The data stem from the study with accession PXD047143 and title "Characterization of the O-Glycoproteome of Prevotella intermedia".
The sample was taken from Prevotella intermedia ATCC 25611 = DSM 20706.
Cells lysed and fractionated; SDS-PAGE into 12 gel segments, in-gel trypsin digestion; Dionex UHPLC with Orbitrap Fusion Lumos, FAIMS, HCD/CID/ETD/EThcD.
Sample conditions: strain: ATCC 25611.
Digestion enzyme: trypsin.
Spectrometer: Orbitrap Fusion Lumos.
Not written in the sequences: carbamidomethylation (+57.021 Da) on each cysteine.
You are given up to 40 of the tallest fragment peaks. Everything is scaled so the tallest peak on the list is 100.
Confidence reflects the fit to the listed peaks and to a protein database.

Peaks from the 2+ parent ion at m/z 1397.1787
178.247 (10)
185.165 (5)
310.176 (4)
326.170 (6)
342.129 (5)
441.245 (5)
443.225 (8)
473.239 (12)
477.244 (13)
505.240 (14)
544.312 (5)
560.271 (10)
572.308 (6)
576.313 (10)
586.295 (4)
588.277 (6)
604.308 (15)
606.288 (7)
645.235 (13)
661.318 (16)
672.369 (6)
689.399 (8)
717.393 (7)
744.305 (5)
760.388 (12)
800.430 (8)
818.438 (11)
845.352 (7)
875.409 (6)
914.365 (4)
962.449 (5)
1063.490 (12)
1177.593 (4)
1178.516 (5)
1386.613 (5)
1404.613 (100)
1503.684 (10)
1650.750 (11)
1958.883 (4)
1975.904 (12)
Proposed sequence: LVYGGGGITPDIFVPEDTSDVTSYYK [0.99]
Formula: C128H189N27O43 | Mass error: -0.1 ppm | Intensity explained: 77% | Cleavages seen: 15 of 25 | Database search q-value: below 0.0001 | Precursor neutral mass: 2792.343 Da | Order not shown by the fragments: L1-G7, P10-I12, P15-E16, Y25-K26
Fragment ions: 185.165 [a2], 310.176 [y2], 326.170 [PDI internal], 342.129 [PED internal], 473.239 [y3], 560.271 [y4], 572.308 [PDIFV internal], 576.313 [a7], 586.295 [b7-H2O], 604.308 [b7], 645.235 [PEDTSD internal], 661.318 [y5], 689.399 [a8], 717.393 [b8], 760.388 [y6], 800.430 [b9-H2O], 818.438 [b9], 875.409 [y7], 962.449 [y8], 1063.490 [y9], 1178.516 [y10], 1386.613 [y12-H2O], 1404.613 [y12], 1503.684 [y13], 1650.750 [y14], 1958.883 [y17-NH3], 1975.904 [y17]